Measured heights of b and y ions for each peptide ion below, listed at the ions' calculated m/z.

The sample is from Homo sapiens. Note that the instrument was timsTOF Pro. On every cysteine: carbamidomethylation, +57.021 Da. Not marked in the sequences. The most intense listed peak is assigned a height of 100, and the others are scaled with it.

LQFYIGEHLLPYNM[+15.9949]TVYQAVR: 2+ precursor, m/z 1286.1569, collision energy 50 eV
389.22 20 b3
473.28 20 y4
636.35 100 y5
735.41 84 y6
836.46 51 y7
851.43 22 b7
988.49 75 b8
1101.57 55 b9
1214.66 76 b10

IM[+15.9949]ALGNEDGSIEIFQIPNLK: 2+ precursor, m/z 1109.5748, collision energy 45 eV
332.16 59 b3
445.25 36 b4
471.29 100 y4
502.27 41 b5
584.38 36 y5
616.31 26 b6
712.44 28 y6
745.35 26 b7
859.50 37 y7
860.38 27 b8
917.40 48 b9
972.59 15 y8
1004.44 6 b10
1101.63 23 y9
1117.52 15 b11
1214.71 6 y10
1358.77 9 y12
1359.65 23 b13

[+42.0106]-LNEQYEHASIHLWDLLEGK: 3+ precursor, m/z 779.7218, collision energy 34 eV
204.13 33 y2
270.14 25 b2
333.18 22 y3
399.19 27 b3
446.26 50 y4
487.27 23 y8++
527.25 13 b4
555.80 100 y9++
557.74 33 b9++
559.34 32 y5
612.34 24 y10++
655.86 30 y11++
674.37 19 y6
682.82 23 b11++
690.31 34 b5
691.38 26 y12++
739.36 36 b12++
759.91 34 y13++
824.43 15 y14++
860.45 27 y7
889.91 17 b14++
905.96 28 y15++
946.45 33 b15++
969.99 6 y16++
973.54 18 y8
1002.99 31 b16++
1027.45 17 b8
1034.51 38 y17++
1067.52 8 b17++
1091.53 30 y18++
1110.59 23 y9
1227.56 14 b10

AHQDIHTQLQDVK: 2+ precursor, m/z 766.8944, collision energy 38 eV
209.10 75 b2
246.18 34 y2
337.16 62 b3
361.21 62 y3
452.19 47 b4
489.27 7 y4
565.27 100 b5
602.35 31 y5
702.33 36 b6
730.41 47 y6
803.38 8 b7
831.46 33 y7
931.44 39 b8
968.52 38 y8
1081.60 42 y9
1172.58 24 b10
1196.63 43 y10
1287.61 24 b11
1324.69 7 y11
1386.68 8 b12

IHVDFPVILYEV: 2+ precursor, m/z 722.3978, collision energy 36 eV
350.22 71 b3
410.19 60 y3
465.25 59 b4
612.31 79 b5
636.36 59 y5
709.37 100 b6
735.43 23 y6
808.44 60 b7
921.52 77 b8
1034.60 37 b9
1197.67 49 b10

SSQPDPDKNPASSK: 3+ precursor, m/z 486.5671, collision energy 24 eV
321.18 65 y3
472.25 91 y9++
489.27 50 y5
515.21 75 b5
529.76 41 y10++
578.29 100 y11++
603.31 14 y6
846.43 48 y8
943.48 24 y9
969.43 61 b9

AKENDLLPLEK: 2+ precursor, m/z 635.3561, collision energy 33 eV
443.22 40 b4
486.29 100 y4
558.25 53 b5
599.38 33 y5
671.34 88 b6
712.46 90 y6
784.42 37 b7
827.49 42 y7
881.47 55 b8
941.53 21 y8
1070.57 32 y9

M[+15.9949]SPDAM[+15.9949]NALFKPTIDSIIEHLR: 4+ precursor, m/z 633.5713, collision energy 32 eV
235.07 59 b2
334.20 65 y5++
425.26 26 y3
434.26 62 y7++
491.77 54 y8++
518.19 26 b5
548.31 41 y9++
554.30 40 y4
598.84 34 y10++
647.36 54 y11++
665.23 66 b6
667.39 100 y5
711.41 36 y12++
775.37 17 b14++
779.27 32 b7
780.47 50 y6
784.94 76 y13++
850.31 60 b8
867.50 22 y7
877.00 42 y15++
934.03 52 y16++
963.39 15 b9
982.53 8 y8
1007.54 37 y17++
1043.06 34 y18++
1095.62 32 y9
1110.46 8 b10
1196.66 33 y10
1293.72 9 y11

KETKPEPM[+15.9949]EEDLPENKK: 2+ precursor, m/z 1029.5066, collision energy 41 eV
275.21 46 y2
359.19 55 b3
487.29 49 b4
518.29 35 y4
615.35 100 y5
713.38 70 b6
728.43 85 y6
843.46 59 y7
1330.58 40 b11
1443.67 75 b12

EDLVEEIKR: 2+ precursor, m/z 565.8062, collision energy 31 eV
303.21 81 y2
358.16 32 b3
416.30 55 y3
545.34 84 y4
674.38 54 y5
715.31 96 b6
773.45 100 y6
886.54 14 y7
1001.56 72 y8

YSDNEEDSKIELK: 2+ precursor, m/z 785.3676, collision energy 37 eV
251.10 46 b2
260.20 75 y2
366.13 54 b3
389.24 86 y3
480.17 69 b4
502.32 100 y4
609.22 42 b5
630.42 56 y5
717.45 43 y6
738.26 7 b6
832.48 85 y7
853.28 39 b7
940.32 33 b8
961.52 85 y8
1068.41 30 b9
1090.56 18 y9
1181.50 21 b10
1204.61 36 y10
1310.54 61 b11
1319.63 30 y11
1406.66 36 y12
1423.62 25 b12

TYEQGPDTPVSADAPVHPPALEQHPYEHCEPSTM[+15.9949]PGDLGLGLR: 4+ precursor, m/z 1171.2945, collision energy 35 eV
522.22 49 b4
579.24 55 b5
665.35 55 y13++
883.41 100 b17++
892.37 34 b8
1175.52 44 b11
1205.55 63 y21++
1459.18 55 y26++

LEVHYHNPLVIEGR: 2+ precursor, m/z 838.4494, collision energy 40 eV
243.13 27 b2
342.20 31 b3
361.18 47 y3
474.27 35 y4
479.26 100 b4
573.34 5 y5
642.32 57 b5
779.38 5 b6
783.47 44 y7
893.43 40 b7
897.52 39 y8
1034.57 39 y9
1103.56 5 b9
1197.64 12 y10
1202.63 15 b10
1334.70 10 y11

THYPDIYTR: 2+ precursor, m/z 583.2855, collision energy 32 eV
239.11 18 b2
402.18 71 b3
439.23 17 y3
499.23 42 b4
552.31 39 y4
614.26 13 b5
667.34 22 y5
727.34 20 b6
764.39 100 y6
927.46 39 y7